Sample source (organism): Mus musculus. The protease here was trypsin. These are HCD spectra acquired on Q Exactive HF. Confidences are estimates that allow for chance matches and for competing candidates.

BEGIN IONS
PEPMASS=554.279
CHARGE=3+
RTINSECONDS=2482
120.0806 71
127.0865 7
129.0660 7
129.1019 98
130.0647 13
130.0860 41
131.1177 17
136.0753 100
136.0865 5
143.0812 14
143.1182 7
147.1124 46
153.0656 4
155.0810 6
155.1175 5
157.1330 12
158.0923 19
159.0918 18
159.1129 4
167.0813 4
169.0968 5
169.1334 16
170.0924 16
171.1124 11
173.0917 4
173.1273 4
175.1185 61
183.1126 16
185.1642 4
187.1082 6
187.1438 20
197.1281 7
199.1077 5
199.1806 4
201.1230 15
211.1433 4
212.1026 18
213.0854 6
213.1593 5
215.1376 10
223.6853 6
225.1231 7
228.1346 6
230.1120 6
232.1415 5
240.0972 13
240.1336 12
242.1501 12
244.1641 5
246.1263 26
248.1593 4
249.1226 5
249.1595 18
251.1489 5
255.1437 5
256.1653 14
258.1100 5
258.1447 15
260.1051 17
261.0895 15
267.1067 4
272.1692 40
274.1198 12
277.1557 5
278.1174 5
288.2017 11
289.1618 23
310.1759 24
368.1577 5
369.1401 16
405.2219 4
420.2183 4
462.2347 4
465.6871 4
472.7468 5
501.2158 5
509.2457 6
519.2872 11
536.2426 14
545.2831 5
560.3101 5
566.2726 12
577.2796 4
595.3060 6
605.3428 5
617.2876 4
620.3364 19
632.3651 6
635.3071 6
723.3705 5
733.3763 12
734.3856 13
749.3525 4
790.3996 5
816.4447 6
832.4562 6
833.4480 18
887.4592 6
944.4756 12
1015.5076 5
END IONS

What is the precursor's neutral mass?
Take the m/z, subtract 1.00728, multiply what remains by 3, and you get 1659.815 Da.

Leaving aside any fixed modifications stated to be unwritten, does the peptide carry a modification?
None.

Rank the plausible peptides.
* IQQEFAGPTEHIYK (99%)

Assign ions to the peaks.
120.0806 [imm F], 129.1019 [y1-H2O], 130.0860 [y1-NH3], 136.0753 [imm Y], 147.1124 [y1], 225.1231 [b2-NH3], 242.1501 [b2], 310.1759 [y2], 368.1577 [internal TEH], 472.7468 [y8^2], 560.3101 [y4], 749.3525 [b13-NH3^2], 790.3996 [y6], 887.4592 [y7], 944.4756 [y8], 1015.5076 [y9]

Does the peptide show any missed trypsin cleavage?
It has none.

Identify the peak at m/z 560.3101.
The peak at m/z 560.3101 is y4: the last 4 residues (HIYK), charge 1+.